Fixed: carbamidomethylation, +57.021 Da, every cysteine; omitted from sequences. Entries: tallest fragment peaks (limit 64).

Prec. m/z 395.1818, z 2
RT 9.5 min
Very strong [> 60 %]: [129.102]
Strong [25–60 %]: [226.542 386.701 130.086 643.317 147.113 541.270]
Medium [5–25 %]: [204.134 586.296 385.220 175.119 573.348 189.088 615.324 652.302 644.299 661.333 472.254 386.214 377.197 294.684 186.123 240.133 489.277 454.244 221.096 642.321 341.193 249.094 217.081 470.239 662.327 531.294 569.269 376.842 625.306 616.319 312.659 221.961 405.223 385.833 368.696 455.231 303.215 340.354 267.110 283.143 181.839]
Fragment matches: y1-H2O at 129.10 | y1-NH3 at 130.09 | y1 at 147.11 | y5 at 541.27 | a2 at 221.10 | y6 at 642.32 | y3 at 341.19 | b2 at 249.09 | y4 at 470.24 | y6-NH3 at 625.31 | y6-H2O++ at 312.66
Match: M[Oxidation]TAEGHK
Match probability: 98%
Competing matches: none
Calculated mass: 788.3487 Da; Error: +0.5 ppm; Bonds covered: 5 of 6; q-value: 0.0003; Protein match: RNA helicase (FOMPIDRAFT_1029640, S8E9E5); Residues: 360-366; Observed mass: 788.349 Da; Stretches of unproven order: G5-H6

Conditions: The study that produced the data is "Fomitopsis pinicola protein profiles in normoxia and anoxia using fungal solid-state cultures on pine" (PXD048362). Organism of origin: Fomitopsis pinicola. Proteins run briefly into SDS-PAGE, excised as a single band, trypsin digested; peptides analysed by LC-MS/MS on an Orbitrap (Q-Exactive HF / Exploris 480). Protease: trypsin. The data come from Orbitrap Exploris 480.